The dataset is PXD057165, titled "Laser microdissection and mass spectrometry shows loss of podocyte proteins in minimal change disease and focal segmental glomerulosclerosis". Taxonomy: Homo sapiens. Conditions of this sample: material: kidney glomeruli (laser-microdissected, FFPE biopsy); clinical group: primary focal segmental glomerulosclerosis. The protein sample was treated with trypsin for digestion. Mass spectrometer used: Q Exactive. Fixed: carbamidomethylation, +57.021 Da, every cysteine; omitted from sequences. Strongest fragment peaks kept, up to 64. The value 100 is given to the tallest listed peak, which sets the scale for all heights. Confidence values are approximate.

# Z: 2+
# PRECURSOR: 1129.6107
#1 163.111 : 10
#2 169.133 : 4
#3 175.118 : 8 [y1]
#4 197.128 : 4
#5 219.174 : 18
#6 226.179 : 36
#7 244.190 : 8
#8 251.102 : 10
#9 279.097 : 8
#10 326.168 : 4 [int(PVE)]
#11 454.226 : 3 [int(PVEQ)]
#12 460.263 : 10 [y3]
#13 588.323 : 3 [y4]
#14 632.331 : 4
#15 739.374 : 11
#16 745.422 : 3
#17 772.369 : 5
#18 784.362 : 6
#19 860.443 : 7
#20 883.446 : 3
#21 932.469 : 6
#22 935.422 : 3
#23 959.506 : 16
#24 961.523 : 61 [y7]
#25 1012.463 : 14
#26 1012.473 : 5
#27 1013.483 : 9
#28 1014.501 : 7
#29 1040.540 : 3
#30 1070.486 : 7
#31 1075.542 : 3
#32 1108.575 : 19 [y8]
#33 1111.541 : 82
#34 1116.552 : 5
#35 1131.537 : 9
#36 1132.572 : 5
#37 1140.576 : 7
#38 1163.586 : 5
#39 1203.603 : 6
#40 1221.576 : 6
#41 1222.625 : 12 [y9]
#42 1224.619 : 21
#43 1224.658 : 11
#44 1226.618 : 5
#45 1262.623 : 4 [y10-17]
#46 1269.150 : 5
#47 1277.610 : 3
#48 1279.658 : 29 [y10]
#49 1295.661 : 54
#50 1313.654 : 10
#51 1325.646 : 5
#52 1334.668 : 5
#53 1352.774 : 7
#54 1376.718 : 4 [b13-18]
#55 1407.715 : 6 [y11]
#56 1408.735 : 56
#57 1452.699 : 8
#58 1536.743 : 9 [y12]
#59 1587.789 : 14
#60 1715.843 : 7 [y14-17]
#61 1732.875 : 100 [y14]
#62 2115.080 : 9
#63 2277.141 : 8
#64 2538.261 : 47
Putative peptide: EVIALPVEQGNFPYLQWVR - 90%
Mods: none
Molecular formula: C107H160N26O28
Calculated mass: 2257.1895 Da
Explained intensity: 32%
Protein: Protein CutA (CUTA, O60888)
Protein's organism: Homo sapiens
Observed mass: 2257.207 Da
Order taken from the database: E1-L5, P6-V7, P13-L15, W17-V18